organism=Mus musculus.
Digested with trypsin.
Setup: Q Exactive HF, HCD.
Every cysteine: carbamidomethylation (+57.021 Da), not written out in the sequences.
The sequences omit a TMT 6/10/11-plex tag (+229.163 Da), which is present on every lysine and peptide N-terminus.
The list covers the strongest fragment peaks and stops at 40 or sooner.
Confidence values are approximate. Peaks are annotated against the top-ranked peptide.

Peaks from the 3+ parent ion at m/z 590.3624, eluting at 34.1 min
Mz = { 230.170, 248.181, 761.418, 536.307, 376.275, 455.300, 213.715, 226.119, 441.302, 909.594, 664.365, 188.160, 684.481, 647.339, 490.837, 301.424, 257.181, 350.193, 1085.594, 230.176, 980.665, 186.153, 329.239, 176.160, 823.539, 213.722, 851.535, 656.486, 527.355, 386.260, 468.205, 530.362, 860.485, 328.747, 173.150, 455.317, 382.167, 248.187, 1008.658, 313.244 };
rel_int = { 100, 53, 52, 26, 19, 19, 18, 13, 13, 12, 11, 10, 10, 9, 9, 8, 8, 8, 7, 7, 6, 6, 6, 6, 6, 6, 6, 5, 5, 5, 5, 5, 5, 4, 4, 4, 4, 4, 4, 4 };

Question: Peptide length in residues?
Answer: 9 amino acid residues.

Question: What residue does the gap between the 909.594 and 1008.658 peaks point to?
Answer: They sit 99.064 apart, and that matches valine (V) (residue mass 99.068).

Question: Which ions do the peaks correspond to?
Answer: 376.275 is y1 +K, 536.307 is y2 +C, 664.365 is y3 +Q, 761.418 is y4 +P, 860.485 is y5 +V, 1085.594 is y7 +PQ, 684.481 is b2 +PK, 909.594 is b4 +PQ, 455.300 is b4++, 1008.658 is b5 +V, 647.339 is y3-NH3, 656.486 is a2, 980.665 is a5, 230.170 is tag ion

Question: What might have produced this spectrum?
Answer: PKPQVPQCK (99%)

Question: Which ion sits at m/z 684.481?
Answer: You are looking at b2 at m/z 684.481, which corresponds to the first 2 residues (PK), charge 1+.

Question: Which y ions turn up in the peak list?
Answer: y1, y2, y3, y4, y5 and y7.